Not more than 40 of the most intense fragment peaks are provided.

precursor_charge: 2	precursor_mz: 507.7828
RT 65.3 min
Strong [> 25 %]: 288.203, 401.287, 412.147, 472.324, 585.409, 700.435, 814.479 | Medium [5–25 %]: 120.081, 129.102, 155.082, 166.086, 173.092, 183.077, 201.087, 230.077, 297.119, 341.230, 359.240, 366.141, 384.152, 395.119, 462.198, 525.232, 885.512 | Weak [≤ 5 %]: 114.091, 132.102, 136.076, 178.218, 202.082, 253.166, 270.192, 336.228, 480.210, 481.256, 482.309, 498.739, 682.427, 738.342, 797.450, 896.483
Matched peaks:
  472.324 y(4)+
  585.409 y(5)+
  814.479 y(7)+
  401.287 y(3)+
  412.147 b(4)-H2O+
  700.435 y(6)+
  288.203 y(2)+
  173.092 a(2)+
  297.119 b(3)-H2O+
  183.077 b(2)-H2O+
  230.077 ND internal
  201.087 b(2)+
  525.232 b(5)-H2O+
  341.230 ALR internal
  885.512 y(8)+
  797.450 y(7)-NH3+
  202.082 ND-CO internal
  270.192 y(2)-H2O+
  132.102 y(1)+
  114.091 y(1)-H2O+
  682.427 y(6)-H2O+
Suggested sequence: EANDLALRL [secure, 99%]
PTMs: none; Molecular formula: C43H75N13O15; Precursor mass error: +0.5 ppm; Intensity explained: 79%; Backbone bonds with an ion: 8 of 8; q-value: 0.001

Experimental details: Sample organism: Homo sapiens. Conditions of this sample: extract: HLA-I bound peptides (immunoprecipitation). The peptides went into the measurement without being digested by a protease. The spectra come from Orbitrap Fusion Lumos, and fragmentation was by HCD.